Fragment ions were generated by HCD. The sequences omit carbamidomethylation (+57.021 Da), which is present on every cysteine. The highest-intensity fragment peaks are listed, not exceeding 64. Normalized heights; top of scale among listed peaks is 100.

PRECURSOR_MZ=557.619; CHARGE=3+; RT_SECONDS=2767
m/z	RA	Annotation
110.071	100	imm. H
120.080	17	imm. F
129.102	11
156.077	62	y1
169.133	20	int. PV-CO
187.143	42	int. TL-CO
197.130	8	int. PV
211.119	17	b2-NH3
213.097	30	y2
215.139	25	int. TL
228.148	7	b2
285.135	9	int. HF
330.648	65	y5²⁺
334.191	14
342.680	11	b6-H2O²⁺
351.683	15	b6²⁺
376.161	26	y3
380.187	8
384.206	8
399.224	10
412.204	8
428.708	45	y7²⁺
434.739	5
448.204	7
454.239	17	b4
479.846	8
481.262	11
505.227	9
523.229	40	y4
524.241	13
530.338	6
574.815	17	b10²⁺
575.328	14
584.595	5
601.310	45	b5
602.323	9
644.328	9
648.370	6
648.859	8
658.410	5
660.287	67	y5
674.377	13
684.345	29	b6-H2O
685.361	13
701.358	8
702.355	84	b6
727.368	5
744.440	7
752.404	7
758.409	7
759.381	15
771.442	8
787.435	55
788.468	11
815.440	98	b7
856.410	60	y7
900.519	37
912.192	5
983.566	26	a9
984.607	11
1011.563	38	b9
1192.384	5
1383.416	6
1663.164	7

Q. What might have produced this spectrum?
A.
* ARPEFTLPVHFYGH: secure, 99%

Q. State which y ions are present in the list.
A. y1, y2, y3, y4, y5 and y7.

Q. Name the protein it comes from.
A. Glycogen phosphorylase, muscle form (PYGM, P11217), residues 193 to 206.

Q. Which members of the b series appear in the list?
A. b2, b4, b5, b6, b7, b9 and b10.

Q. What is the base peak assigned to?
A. The annotation at m/z 110.071 is imm. H, which stands for the immonium ion of histidine.